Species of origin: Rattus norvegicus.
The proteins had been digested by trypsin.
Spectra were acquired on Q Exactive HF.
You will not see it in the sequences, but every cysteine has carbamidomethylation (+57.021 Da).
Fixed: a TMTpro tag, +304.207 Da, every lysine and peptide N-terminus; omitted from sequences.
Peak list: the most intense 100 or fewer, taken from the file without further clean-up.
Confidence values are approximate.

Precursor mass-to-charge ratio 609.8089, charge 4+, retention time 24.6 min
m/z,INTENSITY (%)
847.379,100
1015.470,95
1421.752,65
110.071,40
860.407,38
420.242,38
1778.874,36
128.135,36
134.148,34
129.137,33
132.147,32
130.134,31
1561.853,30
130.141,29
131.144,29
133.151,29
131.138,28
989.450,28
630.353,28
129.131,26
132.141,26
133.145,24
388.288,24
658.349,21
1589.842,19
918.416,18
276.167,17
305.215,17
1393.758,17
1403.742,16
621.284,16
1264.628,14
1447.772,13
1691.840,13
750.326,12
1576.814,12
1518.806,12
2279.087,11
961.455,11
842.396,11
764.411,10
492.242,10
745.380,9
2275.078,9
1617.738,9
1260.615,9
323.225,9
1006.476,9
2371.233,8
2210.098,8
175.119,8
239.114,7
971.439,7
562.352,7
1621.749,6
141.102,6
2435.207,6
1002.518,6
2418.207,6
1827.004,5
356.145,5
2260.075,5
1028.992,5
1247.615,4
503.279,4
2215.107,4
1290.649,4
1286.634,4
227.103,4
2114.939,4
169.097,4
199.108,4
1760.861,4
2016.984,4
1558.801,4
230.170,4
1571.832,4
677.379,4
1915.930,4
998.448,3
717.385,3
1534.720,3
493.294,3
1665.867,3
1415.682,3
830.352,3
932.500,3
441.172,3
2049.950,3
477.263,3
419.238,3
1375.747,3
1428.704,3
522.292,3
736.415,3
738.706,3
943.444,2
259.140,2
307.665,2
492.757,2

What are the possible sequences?
DTHSDEKPAPEESETR - 99%

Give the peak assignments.
175.12: y1
276.17: y2
492.24: y4
621.28: y5
750.33: y6
847.38: y7
918.42: y8
1015.47: y9
1447.77: y10
1576.81: y11
1691.84: y12
1778.87: y13
1915.93: y14
2016.98: y15
420.24: b1
658.35: b3
745.38: b4
860.41: b5
989.45: b6
1421.75: b7
1518.81: b8
1589.84: b9
259.14: y2-NH3
830.35: y7-NH3
998.45: y9-NH3
1558.80: y11-H2O
1760.86: y13-H2O
503.28: b2-H2O
842.40: b5-H2O
971.44: b6-H2O
1403.74: b7-H2O
1571.83: b9-H2O
493.29: a2
630.35: a3
717.39: a4
961.46: a6
1393.76: a7
1561.85: a9
141.10: int PA-CO
169.10: int PA
199.11: int PE-CO
227.10: int PE
239.11: int TH
356.15: int PEE
441.17: int THSD
562.35: int EK
677.38: int DEK
764.41: int SDEK
110.07: imm. H
305.22: intact tag
128.14: reporter ion
129.13: reporter ion
129.14: reporter ion
130.13: reporter ion
130.14: reporter ion
131.14: reporter ion
131.14: reporter ion
132.14: reporter ion
132.15: reporter ion
133.15: reporter ion
133.15: reporter ion
134.15: reporter ion

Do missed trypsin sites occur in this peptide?
No, none.

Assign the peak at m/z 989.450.
Peak m/z 989.450 -> b6: the first 6 residues (DTHSDE), charge 1+.

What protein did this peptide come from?
Sushi domain containing 5 (Predicted) (Susd5, A6I3N1), residues 318 to 333.